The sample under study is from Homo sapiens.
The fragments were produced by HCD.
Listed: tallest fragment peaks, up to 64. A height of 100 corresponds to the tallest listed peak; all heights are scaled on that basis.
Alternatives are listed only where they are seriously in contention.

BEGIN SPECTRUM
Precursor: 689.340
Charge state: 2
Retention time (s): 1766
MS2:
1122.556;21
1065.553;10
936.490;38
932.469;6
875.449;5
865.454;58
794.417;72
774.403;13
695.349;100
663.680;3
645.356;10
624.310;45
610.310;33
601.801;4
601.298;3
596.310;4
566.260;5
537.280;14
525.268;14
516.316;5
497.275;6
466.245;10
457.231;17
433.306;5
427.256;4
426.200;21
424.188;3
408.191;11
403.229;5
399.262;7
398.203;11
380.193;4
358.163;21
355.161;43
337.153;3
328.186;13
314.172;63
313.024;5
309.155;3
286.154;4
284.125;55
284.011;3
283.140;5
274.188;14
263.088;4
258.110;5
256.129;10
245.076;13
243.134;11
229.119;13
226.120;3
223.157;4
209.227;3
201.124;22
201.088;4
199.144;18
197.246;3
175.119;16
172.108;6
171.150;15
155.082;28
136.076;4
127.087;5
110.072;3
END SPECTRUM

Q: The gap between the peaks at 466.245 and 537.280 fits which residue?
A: Here the gap is 71.035, a match for alanine (A) with its residue mass of 71.037.

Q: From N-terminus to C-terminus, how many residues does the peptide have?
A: 14 residues.

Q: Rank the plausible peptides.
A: SAPGQ(deam)AAVASAYQR 0.99

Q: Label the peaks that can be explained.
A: int PG-CO 127.087 | Imm-Y 136.076 | int PG 155.082 | y1 175.119 | int Q(deam)A 201.088 | int APG 226.120 | b3 256.129 | int GQ(deam)A 258.110 | int PGQ(deam) 284.125 | y2-NH3 286.154 | int APGQ(deam) 355.161 | b5-H2O 424.188 | int PGQ(deam)AA 426.200 | y3 466.245 | int PGQ(deam)AAV 525.268 | y4 537.280 | b7-H2O 566.260 | y12-H2O^2 601.298 | y12-NH3^2 601.801 | y12^2 610.310 | y5 624.310 | y6 695.349 | y7 794.417 | y8 865.454 | y9 936.490 | y11 1122.556

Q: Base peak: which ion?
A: m/z 695.349 represents y6, namely the last 6 residues (ASAYQR), charge 1+.

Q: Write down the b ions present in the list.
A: b3.